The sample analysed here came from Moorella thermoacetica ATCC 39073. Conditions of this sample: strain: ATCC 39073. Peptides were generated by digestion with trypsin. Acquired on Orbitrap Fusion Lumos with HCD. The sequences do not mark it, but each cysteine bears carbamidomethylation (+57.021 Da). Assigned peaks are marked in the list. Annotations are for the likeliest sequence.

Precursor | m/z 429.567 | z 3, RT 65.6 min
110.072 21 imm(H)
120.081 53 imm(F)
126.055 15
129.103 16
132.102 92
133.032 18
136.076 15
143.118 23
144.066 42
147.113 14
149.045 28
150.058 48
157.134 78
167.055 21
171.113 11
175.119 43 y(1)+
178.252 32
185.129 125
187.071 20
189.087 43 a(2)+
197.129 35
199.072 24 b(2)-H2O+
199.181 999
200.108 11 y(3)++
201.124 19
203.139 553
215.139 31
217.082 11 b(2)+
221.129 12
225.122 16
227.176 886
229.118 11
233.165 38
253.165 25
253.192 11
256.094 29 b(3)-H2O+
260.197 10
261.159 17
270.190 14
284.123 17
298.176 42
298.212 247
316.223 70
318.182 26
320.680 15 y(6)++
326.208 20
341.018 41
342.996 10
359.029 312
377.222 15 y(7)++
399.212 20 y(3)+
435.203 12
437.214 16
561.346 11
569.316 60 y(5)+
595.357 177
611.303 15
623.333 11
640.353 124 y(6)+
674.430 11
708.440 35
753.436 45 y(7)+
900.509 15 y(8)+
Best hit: DTGLFLAGLHSR
Confidence: probable, 90%
Mods: none
Calculated monoisotopic mass: 1285.6779 Da
Explained intensity: 11%
Bonds covered: 7 of 11
Residues whose order the peaks leave open: D1-T2, G3-L4, G8-L9, H10-S11